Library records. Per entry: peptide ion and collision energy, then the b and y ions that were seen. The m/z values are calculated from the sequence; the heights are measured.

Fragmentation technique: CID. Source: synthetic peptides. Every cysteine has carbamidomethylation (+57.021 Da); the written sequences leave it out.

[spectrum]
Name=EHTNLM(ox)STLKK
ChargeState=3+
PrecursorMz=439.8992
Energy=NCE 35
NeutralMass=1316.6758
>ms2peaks
- (147.1128) 6 y1+
- (267.1088) 6 b2+
- (275.2078) 11 y2+
- (288.6894) 11 y5++
- (388.2918) 11 y3+
- (418.7491) 39 y7++
- (475.7706) 33 y8++
- (489.3395) 11 y4+
- (526.2944) 100 y9++
- (576.3715) 72 y5+
- (586.2924) 22 b10++
- (595.2834) 17 b5+
- (723.4069) 6 y6+

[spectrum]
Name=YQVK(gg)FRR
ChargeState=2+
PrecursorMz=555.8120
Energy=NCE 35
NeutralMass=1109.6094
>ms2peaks
- (175.1190) 37 y1+
- (292.1292) 100 b2+
- (331.2201) 7 y2+
- (360.7168) 10 y4++
- (391.1976) 21 b3+
- (410.2510) 28 y5++
- (468.7561) 11 b6++
- (474.2803) 16 y6++
- (478.2885) 13 y3+
- (633.3355) 8 b4+
- (720.4264) 12 y4+
- (780.4039) 7 b5+
- (819.4948) 12 y5+
- (936.5050) 79 b6+

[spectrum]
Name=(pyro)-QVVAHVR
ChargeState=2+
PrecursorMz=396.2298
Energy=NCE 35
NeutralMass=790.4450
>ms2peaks
- (175.1190) 20 y1+
- (211.1077) 2 b2+
- (241.6453) 54 y4++
- (274.1874) 67 y2+
- (291.1795) 65 y5++
- (310.1761) 56 b3+
- (381.2133) 7 b4+
- (411.2463) 100 y3+
- (482.2834) 91 y4+
- (518.2722) 35 b5+
- (581.3518) 12 y5+
- (617.3406) 14 b6+

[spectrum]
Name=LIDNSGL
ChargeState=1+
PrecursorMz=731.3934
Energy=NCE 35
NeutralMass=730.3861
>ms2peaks
- (227.1754) 4 b2+
- (276.1554) 7 y3+
- (342.2024) 8 b3+
- (390.1983) 15 y4+
- (456.2453) 30 b4+
- (505.2253) 60 y5+
- (543.2773) 100 b5+
- (600.2988) 43 b6+
- (618.3093) 8 y6+

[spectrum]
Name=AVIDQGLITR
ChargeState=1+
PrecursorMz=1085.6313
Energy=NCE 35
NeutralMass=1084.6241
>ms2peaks
- (527.2824) 1 b5+
- (559.3562) 2 y5+
- (584.3038) 2 b6+
- (687.4148) 100 y6+
- (697.3879) 4 b7+
- (802.4418) 2 y7+
- (810.4720) 1 b8+
- (915.5258) 1 y8+

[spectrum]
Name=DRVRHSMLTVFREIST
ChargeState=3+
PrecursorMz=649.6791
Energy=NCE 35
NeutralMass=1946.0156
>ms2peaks
- (264.1561) 14 b4++
- (332.6855) 14 b5++
- (441.7218) 29 b7++
- (498.2638) 29 b8++
- (527.3049) 57 b4+
- (533.3006) 29 y9++
- (548.7877) 43 b9++
- (598.3218) 57 b10++
- (598.8208) 71 y10++
- (605.3253) 100 y5+
- (671.8561) 43 b11++
- (710.8663) 29 y12++
- (749.9066) 14 b12++
- (751.3958) 29 b6+
- (752.3937) 100 y6+
- (788.9169) 29 y13++
- (838.4510) 100 y14++
- (851.4622) 86 y7+
- (914.4860) 29 b15++
- (952.5098) 100 y8+
- (1065.5939) 57 y9+
- (1196.6344) 14 y10+
- (1283.6664) 14 y11+